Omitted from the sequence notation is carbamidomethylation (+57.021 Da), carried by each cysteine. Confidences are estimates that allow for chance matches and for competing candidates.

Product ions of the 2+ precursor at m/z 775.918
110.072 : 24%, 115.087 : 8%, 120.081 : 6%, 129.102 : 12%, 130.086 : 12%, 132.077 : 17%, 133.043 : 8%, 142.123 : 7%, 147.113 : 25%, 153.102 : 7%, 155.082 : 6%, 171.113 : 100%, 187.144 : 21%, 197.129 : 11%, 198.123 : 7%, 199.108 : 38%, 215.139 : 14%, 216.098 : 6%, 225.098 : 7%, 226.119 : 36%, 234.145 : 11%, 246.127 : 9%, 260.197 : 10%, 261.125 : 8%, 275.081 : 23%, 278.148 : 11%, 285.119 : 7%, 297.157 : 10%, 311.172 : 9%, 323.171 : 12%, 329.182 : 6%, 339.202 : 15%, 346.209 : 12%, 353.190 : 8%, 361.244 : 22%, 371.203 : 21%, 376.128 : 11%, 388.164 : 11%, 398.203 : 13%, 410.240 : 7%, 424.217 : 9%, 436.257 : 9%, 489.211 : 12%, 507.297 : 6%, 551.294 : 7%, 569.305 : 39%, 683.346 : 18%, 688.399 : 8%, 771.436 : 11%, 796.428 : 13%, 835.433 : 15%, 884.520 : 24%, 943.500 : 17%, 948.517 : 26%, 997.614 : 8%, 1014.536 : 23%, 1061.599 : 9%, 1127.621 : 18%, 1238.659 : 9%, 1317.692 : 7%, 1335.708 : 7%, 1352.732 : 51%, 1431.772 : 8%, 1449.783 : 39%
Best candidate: TPPQLAFLNPTHSK [firm]
Molecular formula: C71H111N19O20
Theoretical neutral mass: 1549.8253 Da
Matched intensity: 63%
Bonds covered: 11 of 13
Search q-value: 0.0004
Order taken from the database: P3-Q4, P10-T11
Interpreted peaks:
imm H: 110.072
imm F: 120.081
y1-H2O: 129.102
y1-NH3: 130.086
y1: 147.113
a2: 171.113
int. PQ-CO: 198.123
b2: 199.108
int. HS: 225.098
int. PQ: 226.119
y2: 234.145
b3-H2O: 278.148
int. PPQ: 323.171
int. PQL: 339.202
y3-H2O: 353.190
y3: 371.203
int. PQLA: 410.240
b4: 424.217
int. PPQL: 436.257
y5-H2O: 551.294
y5: 569.305
y6: 683.346
y7: 796.428
y8: 943.500
y9: 1014.536
y10: 1127.621
y11-NH3: 1238.659
b12: 1317.692
y12-NH3: 1335.708
y12: 1352.732
y13-H2O: 1431.772
y13: 1449.783

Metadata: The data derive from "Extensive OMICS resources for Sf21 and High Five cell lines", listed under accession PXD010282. The study's record names Spodoptera frugiperda and Trichoplusia ni. Proteins were subjected to digestion with trypsin. Charge deconvolution was applied to those fragments whose charge was readable.